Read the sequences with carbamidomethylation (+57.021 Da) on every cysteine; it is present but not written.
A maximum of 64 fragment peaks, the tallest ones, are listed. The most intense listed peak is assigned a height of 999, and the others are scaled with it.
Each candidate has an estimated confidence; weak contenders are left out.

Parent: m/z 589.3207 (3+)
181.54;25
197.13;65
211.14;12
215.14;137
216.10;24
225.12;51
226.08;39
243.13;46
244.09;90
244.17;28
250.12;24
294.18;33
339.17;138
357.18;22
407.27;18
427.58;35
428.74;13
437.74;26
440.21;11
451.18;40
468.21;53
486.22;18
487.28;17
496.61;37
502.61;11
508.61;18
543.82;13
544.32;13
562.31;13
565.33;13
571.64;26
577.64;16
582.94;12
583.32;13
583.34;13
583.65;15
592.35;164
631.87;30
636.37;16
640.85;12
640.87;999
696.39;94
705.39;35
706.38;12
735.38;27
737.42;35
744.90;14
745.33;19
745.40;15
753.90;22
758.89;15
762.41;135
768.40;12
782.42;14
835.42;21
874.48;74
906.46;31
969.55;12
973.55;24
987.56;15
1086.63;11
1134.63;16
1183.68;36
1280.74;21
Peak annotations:
294.18: y2
407.27: y3
565.33: y5
636.37: y6
737.42: y7
874.48: y8
437.74: y8(2+)
973.55: y9
487.28: y9(2+)
1086.63: y10
543.82: y10(2+)
1183.68: y11
592.35: y11(2+)
1280.74: y12
640.87: y12(2+)
705.39: y13(2+)
762.41: y14(2+)
508.61: y14(3+)
243.13: b2
357.18: b3
486.22: b4
428.74: y8-H2O(2+)
583.34: y11-H2O(2+)
631.87: y12-H2O(2+)
696.39: y13-H2O(2+)
753.90: y14-NH3(2+)
225.12: b2-H2O
339.17: b3-H2O
468.21: b4-H2O
215.14: a2
583.32: parent-H2O(3+)
583.65: parent-NH3(3+)
211.14: int(PL)
216.10: int(NE-CO)
226.08: int(NE-H2O)
244.09: int(NE)
544.32: int(PPLVH)
What it could be:
  ELNEPPLVHTAASLFK, probability 99%
Explained intensity: 81%
Bond coverage: 12 of 15
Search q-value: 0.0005
Protein: Proteasome subunit beta type-6 (PSMB6, P28072)
Organism: Homo sapiens
Precursor neutral mass: 1764.940 Da
Order taken from the database: E1-L2, A12-S13, F15-K16

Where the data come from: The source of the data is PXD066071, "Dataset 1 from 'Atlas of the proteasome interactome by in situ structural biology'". The sample is from Homo sapiens. In situ photo-crosslinking (SDA, UV) of HCT116 cells with a tagged proteasome subunit, followed by pull-down and crosslinking mass spectrometry to map proteasome interactions. These runs are size-exclusion fractions of enriched crosslinked peptides from the 26S proteasome, measured with a BoxCar method. Recorded for this sample: treatment: in situ SDA crosslinking with UV; fraction: SEC fraction 8. Protein cleavage by trypsin. Spectra from Orbitrap Eclipse.